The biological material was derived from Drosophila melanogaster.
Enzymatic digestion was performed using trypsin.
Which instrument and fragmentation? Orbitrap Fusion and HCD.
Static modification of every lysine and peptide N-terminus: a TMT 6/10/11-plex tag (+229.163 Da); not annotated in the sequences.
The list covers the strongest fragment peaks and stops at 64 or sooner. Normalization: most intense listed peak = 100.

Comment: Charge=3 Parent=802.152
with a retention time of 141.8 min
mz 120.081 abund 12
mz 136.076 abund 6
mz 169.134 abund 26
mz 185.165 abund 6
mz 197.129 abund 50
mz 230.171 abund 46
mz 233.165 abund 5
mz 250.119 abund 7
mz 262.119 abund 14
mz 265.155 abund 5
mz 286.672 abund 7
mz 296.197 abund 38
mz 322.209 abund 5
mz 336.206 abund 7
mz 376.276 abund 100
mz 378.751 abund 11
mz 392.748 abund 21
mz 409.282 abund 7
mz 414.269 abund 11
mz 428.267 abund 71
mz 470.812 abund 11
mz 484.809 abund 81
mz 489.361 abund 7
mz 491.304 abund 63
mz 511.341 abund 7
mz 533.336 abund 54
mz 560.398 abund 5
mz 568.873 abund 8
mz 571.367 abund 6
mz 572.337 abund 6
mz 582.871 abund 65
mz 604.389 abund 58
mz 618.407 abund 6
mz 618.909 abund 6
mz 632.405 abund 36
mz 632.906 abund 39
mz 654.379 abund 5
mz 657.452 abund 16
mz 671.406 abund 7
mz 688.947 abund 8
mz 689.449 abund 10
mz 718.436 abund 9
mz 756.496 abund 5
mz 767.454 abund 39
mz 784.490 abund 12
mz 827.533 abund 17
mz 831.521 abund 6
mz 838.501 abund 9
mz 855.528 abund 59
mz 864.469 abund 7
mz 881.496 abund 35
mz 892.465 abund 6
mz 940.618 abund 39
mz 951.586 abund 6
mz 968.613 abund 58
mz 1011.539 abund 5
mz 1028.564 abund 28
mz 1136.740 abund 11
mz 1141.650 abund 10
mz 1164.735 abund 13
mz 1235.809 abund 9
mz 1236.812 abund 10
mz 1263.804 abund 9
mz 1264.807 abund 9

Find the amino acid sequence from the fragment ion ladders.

The precursor is at m/z 802.152, its charge is 3+, and its neutral mass is 2403.434 Da.

y series, read from the C-terminus, beginning at water plus a proton (19.018):
y1 376.276: +357.258 = K(+229.16)
y2 491.304: +115.028 = D
y3 604.389: +113.085 = L/I
y4 767.454: +163.065 = Y
y5 881.496: +114.042 = N
y6 1028.564: +147.068 = F
y7 1141.650: +113.086 = L/I
Between the last y ion and the whole peptide (MH+): 1262.79 = a stretch of undetermined residues

Series: b; read from: N-terminus; start: a proton (1.007):
b? 572.337: +571.330 = a gap that could be R + W, after taking off the terminal +229.16
b? 671.406: +99.069 = V
b? 784.490: +113.084 = L/I
b? 855.528: +71.038 = A
b? 968.613: +113.085 = L/I
b? 1164.735: +196.122 = a gap that could be P + V
b? 1263.804: +99.069 = V

Combined: [571.330]VLAL[196.122]VLFNYLDK. These steps give only the mass of each gap. Read L as L or I.

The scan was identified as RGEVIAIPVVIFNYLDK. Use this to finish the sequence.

571.330: [TMT6plex]-RGE, 571.328 by calculation
196.122: PV, 196.121 by calculation
Its calculated mass is 2403.430 Da, and the precursor gives 2403.434.

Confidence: secure, 99%
Fragment matches: imm(F) 120.081; imm(Y) 136.076; internal PV-CO 169.134; internal PV 197.129; tag ion 230.171; internal FN 262.119; b3 2+ 286.672; internal PVV 296.197; b4 2+ 336.206; y1 376.276; b5 2+ 392.748; internal IPVV 409.282; b6 2+ 428.267; b7 2+ 484.809; y2 491.304; b8 2+ 533.336; b3 572.337; b9 2+ 582.871; y3 604.389; b10 2+ 632.405; b10 2+ isotope 632.906; b4-NH3 654.379; b4 671.406; b11 2+ 688.947; b11 2+ isotope 689.449; a5 756.496; y4 767.454; b5 784.490; a6 827.533; b6-NH3 838.501; b6 855.528; y5-NH3 864.469; y5 881.496; a7 940.618; b7-NH3 951.586; b7 968.613; y6-NH3 1011.539; y6 1028.564; a9 1136.740; y7 1141.650; b9 1164.735; a10 1235.809; a10 isotope 1236.812; b10 1263.804; b10 isotope 1264.807